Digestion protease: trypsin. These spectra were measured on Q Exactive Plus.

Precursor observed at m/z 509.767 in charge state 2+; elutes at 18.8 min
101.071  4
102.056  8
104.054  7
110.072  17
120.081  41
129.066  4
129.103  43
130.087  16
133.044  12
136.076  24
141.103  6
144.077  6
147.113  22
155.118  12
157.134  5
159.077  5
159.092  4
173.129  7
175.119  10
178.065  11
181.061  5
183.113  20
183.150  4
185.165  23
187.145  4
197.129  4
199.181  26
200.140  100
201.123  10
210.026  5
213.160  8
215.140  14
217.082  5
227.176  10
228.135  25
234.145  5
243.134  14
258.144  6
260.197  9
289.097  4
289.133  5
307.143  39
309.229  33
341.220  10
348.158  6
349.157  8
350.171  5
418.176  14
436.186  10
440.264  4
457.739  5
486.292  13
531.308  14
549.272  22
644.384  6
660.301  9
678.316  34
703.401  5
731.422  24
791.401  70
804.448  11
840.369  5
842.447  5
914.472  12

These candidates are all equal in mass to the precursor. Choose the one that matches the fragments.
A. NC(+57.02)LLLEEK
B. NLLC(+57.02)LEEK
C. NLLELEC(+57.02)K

Final answer: C, NLLELEC(+57.02)K. b and y ions matched to peaks: 1 for A, 5 for B and 8 for C.

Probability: 99%
Peak assignments:
mz,ion
102.056,E immonium
129.103,y1-H2O
130.087,y1-NH3
133.044,C(cam) immonium
147.113,y1
200.140,a2
228.135,b2
289.133,y2-H2O
307.143,y2
341.220,b3
418.176,y3-H2O
436.186,y3
549.272,y4
660.301,y5-H2O
678.316,y5
791.401,y6